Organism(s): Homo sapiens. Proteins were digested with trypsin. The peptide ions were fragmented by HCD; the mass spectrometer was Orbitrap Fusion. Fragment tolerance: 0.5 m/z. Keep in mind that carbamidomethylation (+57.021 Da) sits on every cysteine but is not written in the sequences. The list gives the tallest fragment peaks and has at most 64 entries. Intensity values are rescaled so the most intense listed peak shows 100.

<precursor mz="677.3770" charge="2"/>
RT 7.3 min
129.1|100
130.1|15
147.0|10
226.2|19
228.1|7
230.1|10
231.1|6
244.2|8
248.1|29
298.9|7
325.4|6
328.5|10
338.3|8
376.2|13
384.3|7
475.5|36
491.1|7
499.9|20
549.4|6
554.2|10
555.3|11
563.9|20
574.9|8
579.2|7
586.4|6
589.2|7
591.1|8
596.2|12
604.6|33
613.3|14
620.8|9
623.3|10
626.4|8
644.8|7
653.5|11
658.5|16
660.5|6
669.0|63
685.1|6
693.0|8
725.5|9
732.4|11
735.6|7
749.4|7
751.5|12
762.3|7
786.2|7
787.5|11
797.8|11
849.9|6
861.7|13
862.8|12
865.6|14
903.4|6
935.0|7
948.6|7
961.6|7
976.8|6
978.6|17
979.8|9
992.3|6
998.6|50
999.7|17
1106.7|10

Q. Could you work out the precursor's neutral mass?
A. From (m/z − 1.00728) × 2 we get 1352.739 Da.

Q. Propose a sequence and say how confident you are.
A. LNKHEENLKTK
Conf.: 99%

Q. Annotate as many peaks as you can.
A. y1 147.0, y2 248.1, y3 376.2, y6 732.4, y7 861.7, y8 998.6, y8 2+ 499.9, y9 2+ 563.9, y10 2+ 620.8, b2 228.1, b6 751.5, b7 865.6, b8 978.6, b9 1106.7, b10 2+ 604.6, y1-H2O 129.1, y2-H2O 230.1, y5-NH3 586.4, b3-H2O 338.3, b4-H2O 475.5, b8-NH3 961.6, a3 328.5, y8 isotope 999.7